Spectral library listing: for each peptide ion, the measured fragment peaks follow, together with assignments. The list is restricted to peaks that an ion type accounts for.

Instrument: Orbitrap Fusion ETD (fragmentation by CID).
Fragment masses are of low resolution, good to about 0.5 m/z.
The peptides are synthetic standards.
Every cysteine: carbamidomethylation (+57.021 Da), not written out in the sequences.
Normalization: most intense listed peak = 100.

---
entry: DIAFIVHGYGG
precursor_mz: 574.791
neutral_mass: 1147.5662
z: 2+
masses: [201.07, 229.03, 300.15, 353.19, 419.20, 447.19, 448.12, 460.84, 490.18, 508.79, 517.35, 532.33, 537.34, 560.27, 561.23, 565.88, 589.22, 590.22, 659.34, 660.44, 702.35, 703.37, 796.41, 849.38, 850.38, 853.43, 920.43, 921.41, 1016.46, 1017.46]
heights: [34, 33, 29, 5, 6, 32, 4, 34, 19, 22, 5, 5, 60, 44, 9, 61, 43, 6, 14, 5, 52, 11, 12, 52, 15, 5, 100, 29, 99, 23]
ion: ["a2", "b2", "b3", "y4", "a4", "b4", "b4+i", "y9^2", "y5", "b9^2", "y10^2", "a5", "b10^2", "b5", "b5+i", "precursor-H2O^2", "y6", "y6+i", "b6", "b6+i", "y7", "y7+i", "b7", "y8", "y8+i", "b8", "y9", "y9+i", "b9", "b9+i"]
Reliability: 0.99

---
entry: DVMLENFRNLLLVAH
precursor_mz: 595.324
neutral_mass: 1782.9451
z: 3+
masses: [439.23, 552.37, 616.80, 663.48, 673.54, 719.87, 729.94, 779.51, 785.65]
heights: [21, 31, 21, 20, 22, 26, 23, 30, 100]
ion: ["y4", "y5", "b10^2", "y11^2", "b11^2", "y12^2", "b12^2", "y7 or b13^2", "y13^2"]
Reliability: 0.99

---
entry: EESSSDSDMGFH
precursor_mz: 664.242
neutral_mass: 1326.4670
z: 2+
masses: [328.08, 360.10, 405.16, 415.07, 491.18, 535.23, 606.22, 607.36, 617.26, 635.16, 655.04, 693.25, 704.21, 808.32, 819.21, 895.30, 896.30, 950.24, 982.31, 1069.34, 1070.41]
heights: [16, 32, 9, 15, 24, 25, 28, 8, 16, 9, 100, 40, 14, 49, 12, 46, 10, 15, 19, 32, 8]
ion: ["b3-H2O", "y3", "a4", "b4-H2O", "y4", "y10^2", "y5", "y5+i", "b6-H2O", "b6", "precursor-H2O^2", "y6", "b7-H2O", "y7", "b8-H2O", "y8", "y8+i", "b9-H2O", "y9", "y10", "y10+i"]
Reliability: 0.99

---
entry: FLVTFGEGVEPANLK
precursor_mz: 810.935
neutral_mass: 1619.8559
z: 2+
masses: [542.31, 608.30, 665.41, 671.34, 753.40, 801.59, 827.49, 950.53, 1013.48, 1079.51]
heights: [49, 13, 12, 22, 12, 100, 14, 20, 21, 37]
ion: ["y5", "b5", "b6", "y6", "y7-NH3", "precursor-H2O^2", "y8", "b9", "y10", "b10"]
Reliability: 0.95

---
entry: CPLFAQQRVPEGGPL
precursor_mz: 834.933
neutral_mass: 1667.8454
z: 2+
masses: [371.16, 518.24, 569.29, 570.28, 589.33, 668.32, 706.41, 717.34, 824.48, 825.71, 952.46, 1001.48, 1080.50, 1083.50, 1100.47, 1101.53, 1151.56, 1152.54, 1298.58]
heights: [14, 11, 75, 11, 12, 13, 11, 19, 12, 99, 16, 14, 17, 11, 100, 32, 29, 11, 14]
ion: ["b3", "b4", "y6", "y6+i", "b5", "y7", "y13^2", "b6", "y8", "precursor-H2O^2", "y9", "b8", "y10", "b9-NH3", "b9", "b9+i", "y11", "y11+i", "y12"]
Reliability: 0.99

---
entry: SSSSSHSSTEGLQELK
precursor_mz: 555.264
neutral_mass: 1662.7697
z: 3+
masses: [175.15, 459.28, 489.23, 517.27, 518.26, 537.26, 546.00, 687.37, 701.90, 745.43, 759.38, 816.46, 848.32]
heights: [9, 9, 13, 25, 11, 100, 81, 26, 24, 100, 15, 10, 13]
ion: ["b2", "y8^2", "b10^2", "y4", "y4+i", "y10-H2O^2", "y10^2", "y6", "y13^2", "y14^2", "b15^2", "y7", "b9"]
Reliability: 0.99